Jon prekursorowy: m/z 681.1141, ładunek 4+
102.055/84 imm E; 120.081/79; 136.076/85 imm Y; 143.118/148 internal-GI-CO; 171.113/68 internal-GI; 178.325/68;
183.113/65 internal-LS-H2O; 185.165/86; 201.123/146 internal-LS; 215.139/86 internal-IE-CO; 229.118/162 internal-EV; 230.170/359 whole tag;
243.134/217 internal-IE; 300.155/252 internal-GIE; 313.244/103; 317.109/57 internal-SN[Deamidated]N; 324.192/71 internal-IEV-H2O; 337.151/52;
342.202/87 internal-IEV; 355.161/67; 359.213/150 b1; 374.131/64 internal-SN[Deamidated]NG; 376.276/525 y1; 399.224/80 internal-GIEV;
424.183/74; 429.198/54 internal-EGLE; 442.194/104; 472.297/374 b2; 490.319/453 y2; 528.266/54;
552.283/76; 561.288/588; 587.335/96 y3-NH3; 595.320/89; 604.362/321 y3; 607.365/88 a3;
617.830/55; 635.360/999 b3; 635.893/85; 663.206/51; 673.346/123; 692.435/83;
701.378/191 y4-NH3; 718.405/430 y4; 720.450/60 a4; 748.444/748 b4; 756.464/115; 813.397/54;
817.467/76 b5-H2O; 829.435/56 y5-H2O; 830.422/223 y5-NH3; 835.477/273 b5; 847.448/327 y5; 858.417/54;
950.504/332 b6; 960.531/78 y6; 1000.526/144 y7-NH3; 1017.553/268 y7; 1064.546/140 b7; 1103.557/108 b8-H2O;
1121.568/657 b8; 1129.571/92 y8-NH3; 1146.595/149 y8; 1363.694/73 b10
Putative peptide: [TMT6plex]-ELYLSN[Deamidated]NGIEVIEGLENNNK[TMT6plex] [75%]; [TMT6plex]-ELYLSNN[Deamidated]GIEVIEGLENNNK[TMT6plex] [20%]
The peaks do not settle the modification site.
From protein: Protein phosphatase 1 regulatory subunit 7 (Ppp1r7, Q3UM45); Residues: 257-276; Species: Mus musculus; Precursor neutral mass: 2720.427 Da

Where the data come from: The sample analysed here came from Mus musculus. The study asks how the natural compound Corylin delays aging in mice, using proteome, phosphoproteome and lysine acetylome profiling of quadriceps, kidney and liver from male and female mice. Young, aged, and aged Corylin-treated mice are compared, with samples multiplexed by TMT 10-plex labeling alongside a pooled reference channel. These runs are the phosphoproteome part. Sample conditions: strain: C57BL/6J; material: quadriceps muscle; extract: TiO2 phosphopeptide enrichment (acetyl-lysine flow-through); sex: male; mixed groups: young, aged, aged + Corylin, pooled reference. Protein cleavage by trypsin. Instrument = Orbitrap Fusion Lumos.